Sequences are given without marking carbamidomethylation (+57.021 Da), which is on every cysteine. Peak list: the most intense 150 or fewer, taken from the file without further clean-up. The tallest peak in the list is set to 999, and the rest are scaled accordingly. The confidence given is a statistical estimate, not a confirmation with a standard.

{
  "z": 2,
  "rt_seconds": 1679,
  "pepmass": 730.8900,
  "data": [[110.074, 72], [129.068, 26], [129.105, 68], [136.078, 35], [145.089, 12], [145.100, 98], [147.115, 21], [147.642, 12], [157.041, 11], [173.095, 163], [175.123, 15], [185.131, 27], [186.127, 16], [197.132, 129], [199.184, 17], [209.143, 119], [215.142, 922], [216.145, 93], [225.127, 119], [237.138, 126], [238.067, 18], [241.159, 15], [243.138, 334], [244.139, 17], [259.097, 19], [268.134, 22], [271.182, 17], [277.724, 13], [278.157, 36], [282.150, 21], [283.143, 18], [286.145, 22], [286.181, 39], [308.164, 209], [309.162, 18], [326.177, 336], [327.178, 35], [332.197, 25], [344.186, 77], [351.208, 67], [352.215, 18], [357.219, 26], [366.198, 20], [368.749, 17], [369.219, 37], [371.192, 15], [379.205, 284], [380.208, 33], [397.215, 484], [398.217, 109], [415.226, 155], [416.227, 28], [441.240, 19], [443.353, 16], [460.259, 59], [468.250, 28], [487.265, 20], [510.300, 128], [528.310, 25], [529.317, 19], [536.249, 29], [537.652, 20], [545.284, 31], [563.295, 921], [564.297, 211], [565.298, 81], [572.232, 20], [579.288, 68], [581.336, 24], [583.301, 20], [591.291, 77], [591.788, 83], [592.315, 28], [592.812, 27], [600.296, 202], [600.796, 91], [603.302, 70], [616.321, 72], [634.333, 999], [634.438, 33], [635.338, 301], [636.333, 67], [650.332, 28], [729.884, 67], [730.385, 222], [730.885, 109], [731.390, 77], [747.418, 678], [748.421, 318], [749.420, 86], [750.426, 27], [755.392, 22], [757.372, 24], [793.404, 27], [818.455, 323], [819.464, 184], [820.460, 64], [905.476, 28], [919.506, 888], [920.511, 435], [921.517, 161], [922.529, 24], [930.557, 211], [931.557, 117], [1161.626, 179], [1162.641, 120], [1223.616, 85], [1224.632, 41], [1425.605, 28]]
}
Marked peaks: 129.105 = y1-H2O, 145.100 = internal TA-CO, 147.115 = y1, 173.095 = internal TA, 185.131 = internal AL, 197.132 = internal IT-H2O, 215.142 = internal IT, 216.145 = internal IT isotope, 225.127 = internal EI-H2O, 243.138 = internal EI, 244.139 = internal EI isotope, 268.134 = internal PST-H2O, 278.157 = y2, 283.143 = b2-NH3, 286.145 = internal PST, 286.181 = internal ITA, 326.177 = internal EIT-H2O, 327.178 = internal EIT-H2O isotope, 344.186 = internal EIT, 357.219 = internal TALA, 369.219 = internal LAPS, 379.205 = y3, 380.208 = y3 isotope, 415.226 = internal EITA, 416.227 = internal EITA isotope, 441.240 = b8-NH3++, 460.259 = y9++, 545.284 = y5-H2O, 563.295 = y5, 564.297 = y5 isotope, 565.298 = y5 2nd isotope, 616.321 = y6-H2O, 634.333 = y6, 635.338 = y6 isotope, 747.418 = y7, 748.421 = y7 isotope, 749.420 = y7 2nd isotope, 750.426 = y7 3rd isotope, 818.455 = y8, 819.464 = y8 isotope, 820.460 = y8 2nd isotope, 919.506 = y9, 920.511 = y9 isotope, 921.517 = y9 2nd isotope, 1161.626 = y11
Candidates, best first:
#1 [Carbamyl]-QKEITALAPSTMK: near certain
Mods: carbamylation on the N-terminus
Formula: C62H109N17O21S
Calculated mass: 1459.7705 Da
Matched intensity: 70%
Backbone bonds with an ion: 9 of 12
Observed mass: 1459.765 Da

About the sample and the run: The sample was obtained from Homo sapiens. Fragmented using HCD.